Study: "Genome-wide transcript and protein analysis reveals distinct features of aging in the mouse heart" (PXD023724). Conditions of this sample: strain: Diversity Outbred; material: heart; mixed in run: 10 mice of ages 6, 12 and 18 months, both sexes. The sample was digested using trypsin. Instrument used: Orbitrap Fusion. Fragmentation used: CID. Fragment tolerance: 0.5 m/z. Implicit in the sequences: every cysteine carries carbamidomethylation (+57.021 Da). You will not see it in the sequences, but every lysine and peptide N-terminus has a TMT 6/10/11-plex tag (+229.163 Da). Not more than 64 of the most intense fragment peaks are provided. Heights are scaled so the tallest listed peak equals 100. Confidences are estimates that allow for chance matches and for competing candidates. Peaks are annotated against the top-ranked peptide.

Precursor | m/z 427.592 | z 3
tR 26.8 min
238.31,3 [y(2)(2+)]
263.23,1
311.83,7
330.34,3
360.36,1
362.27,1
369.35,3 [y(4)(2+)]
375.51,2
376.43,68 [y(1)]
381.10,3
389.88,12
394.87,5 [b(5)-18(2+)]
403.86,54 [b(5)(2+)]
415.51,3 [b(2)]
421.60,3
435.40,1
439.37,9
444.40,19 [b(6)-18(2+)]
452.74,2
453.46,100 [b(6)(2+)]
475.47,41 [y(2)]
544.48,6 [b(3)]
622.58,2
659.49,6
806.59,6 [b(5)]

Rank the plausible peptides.
GQEVYVK, probability 0.95

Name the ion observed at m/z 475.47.
That's y(2) at m/z 475.47, in other words the last 2 residues (VK), charge 1+.

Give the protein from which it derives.
Angiopoietin-1 receptor (Tek, Q02858), residues 986 to 992.

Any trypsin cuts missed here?
No.

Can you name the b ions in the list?
b2, b3, b5 and b6.